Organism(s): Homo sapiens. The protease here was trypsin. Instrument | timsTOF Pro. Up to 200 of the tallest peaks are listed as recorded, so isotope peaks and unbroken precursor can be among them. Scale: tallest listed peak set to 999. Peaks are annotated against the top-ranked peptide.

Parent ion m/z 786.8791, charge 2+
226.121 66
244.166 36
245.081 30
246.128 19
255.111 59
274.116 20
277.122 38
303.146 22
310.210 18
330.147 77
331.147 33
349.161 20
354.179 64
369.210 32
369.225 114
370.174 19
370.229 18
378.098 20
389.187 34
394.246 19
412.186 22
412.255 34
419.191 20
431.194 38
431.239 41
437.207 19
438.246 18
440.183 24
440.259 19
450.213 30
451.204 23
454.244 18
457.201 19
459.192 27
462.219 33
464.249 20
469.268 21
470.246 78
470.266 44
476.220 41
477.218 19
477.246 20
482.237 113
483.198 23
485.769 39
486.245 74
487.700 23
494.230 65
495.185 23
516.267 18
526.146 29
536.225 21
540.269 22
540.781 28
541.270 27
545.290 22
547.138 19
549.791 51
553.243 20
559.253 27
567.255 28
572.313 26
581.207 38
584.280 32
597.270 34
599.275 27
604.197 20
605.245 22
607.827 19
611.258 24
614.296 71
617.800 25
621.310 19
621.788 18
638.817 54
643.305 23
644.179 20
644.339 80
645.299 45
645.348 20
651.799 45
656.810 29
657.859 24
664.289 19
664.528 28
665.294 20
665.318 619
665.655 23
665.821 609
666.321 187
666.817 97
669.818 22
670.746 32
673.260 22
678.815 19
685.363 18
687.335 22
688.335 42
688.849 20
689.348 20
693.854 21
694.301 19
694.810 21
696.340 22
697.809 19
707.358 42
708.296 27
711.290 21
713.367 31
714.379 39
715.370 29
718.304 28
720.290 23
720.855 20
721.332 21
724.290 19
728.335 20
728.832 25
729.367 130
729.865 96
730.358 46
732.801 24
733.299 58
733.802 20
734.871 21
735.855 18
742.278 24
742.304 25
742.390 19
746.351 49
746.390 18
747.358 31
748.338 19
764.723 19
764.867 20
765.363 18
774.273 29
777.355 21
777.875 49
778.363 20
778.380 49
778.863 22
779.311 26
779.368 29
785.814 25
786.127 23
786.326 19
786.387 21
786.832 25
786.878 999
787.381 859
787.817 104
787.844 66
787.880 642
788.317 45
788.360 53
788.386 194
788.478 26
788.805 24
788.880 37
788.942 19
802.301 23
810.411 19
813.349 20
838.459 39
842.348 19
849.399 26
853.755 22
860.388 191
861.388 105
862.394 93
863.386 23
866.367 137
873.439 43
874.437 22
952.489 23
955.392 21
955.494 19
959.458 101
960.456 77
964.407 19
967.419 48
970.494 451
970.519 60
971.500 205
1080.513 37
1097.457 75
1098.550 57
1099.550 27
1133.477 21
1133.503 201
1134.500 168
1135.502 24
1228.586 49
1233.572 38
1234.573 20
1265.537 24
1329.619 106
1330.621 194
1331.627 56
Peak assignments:
482.237,y4
645.299,y5
746.351,y6
860.388,y7
959.458,y8
1133.503,y9
567.255,y9^2
1329.619,y11
665.318,y11^2
729.367,y12^2
614.296,b5
713.367,b6
728.335,y6-H2O
656.810,y11-NH3^2
720.855,y12-NH3^2
226.121,b2-H2O
597.270,b5-NH3
696.340,b6-NH3
777.875,precursor-H2O^2
786.878,precursor^2
470.246,internal PVC[Propionamide]V
665.821,y11^2 iso1
666.321,y11^2 iso2
666.817,y11^2 iso3
729.865,y12^2 iso1
747.358,y6 iso1
778.380,precursor-H2O^2 iso1
787.381,precursor^2 iso1
787.880,precursor^2 iso2
788.386,precursor^2 iso3
861.388,y7 iso1
862.394,y7 iso2
960.456,y8 iso1
1134.500,y9 iso1
1135.502,y9 iso2
Possible sequences: {"DKPVC[Propionamide]VNTYGSYR": "99%"}
Chemical formula: C68H105N19O22S; Calculated mass: 1571.7402 Da; Matched intensity: 52%; From protein: Cartilage acidic protein 1 (CRTAC1, Q9NQ79); Location: 573-585; Observed mass: 1571.744 Da; Residues whose order the peaks leave open: P3-V4, G10-R13
Probable second peptide in the scan: EAFEQPQTSSTPPR (2+), giving y3 369.225, y6 644.339, y8 873.439, y9 970.494, y10 1098.550